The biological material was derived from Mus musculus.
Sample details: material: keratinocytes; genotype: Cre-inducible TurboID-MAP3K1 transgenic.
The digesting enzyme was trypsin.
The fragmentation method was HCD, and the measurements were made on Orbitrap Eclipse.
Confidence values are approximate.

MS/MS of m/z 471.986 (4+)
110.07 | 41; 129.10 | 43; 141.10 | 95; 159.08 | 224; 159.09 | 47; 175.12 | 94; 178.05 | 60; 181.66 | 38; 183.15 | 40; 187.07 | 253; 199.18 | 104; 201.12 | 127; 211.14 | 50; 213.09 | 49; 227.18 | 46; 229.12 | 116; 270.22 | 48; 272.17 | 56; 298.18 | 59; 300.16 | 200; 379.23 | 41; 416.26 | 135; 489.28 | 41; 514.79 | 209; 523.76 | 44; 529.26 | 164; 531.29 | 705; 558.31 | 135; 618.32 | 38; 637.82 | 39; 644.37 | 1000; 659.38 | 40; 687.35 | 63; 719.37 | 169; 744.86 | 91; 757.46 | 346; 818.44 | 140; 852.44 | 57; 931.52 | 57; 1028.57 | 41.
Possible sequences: {"VEAPDVEVH[Carbamidomethyl]GPDWHLK": "very weak, 20%", "VEAPDVEVHGPDWH[Carbamidomethyl]LK": "very weak, 10%", "VEAPDVEVHGPD[Carbamidomethyl]WHLK": "very weak, 5%"}
Precursor neutral mass: 1883.915 Da
Identified fragments (first sequence):
110.07 | 41 "imm(H)"; 129.10 | 43 "y1-H2O"; 141.10 | 95 "unknown"; 159.08 | 224 "unknown"; 159.09 | 47 "imm(W)"; 175.12 | 94 "unknown"; 178.05 | 60 "unknown"; 181.66 | 38 "unknown"; 183.15 | 40 "unknown"; 187.07 | 253 "unknown"; 199.18 | 104 "unknown"; 201.12 | 127 "a2"; 211.14 | 50 "unknown"; 213.09 | 49 "unknown"; 227.18 | 46 "unknown"; 229.12 | 116 "b2"; 270.22 | 48 "unknown"; 272.17 | 56 "unknown"; 298.18 | 59 "unknown"; 300.16 | 200 "b3"; 379.23 | 41 "unknown"; 416.26 | 135 "unknown"; 489.28 | 41 "unknown"; 514.79 | 209 "unknown"; 523.76 | 44 "y8++"; 529.26 | 164 "y13+++"; 531.29 | 705 "unknown"; 558.31 | 135 "unknown"; 618.32 | 38 "unknown"; 637.82 | 39 "y10++"; 644.37 | 1000 "unknown"; 659.38 | 40 "unknown"; 687.35 | 63 "y11++"; 719.37 | 169 "unknown"; 744.86 | 91 "y12++"; 757.46 | 346 "unknown"; 818.44 | 140 "unknown"; 852.44 | 57 "y7"; 931.52 | 57 "unknown"; 1028.57 | 41 "unknown".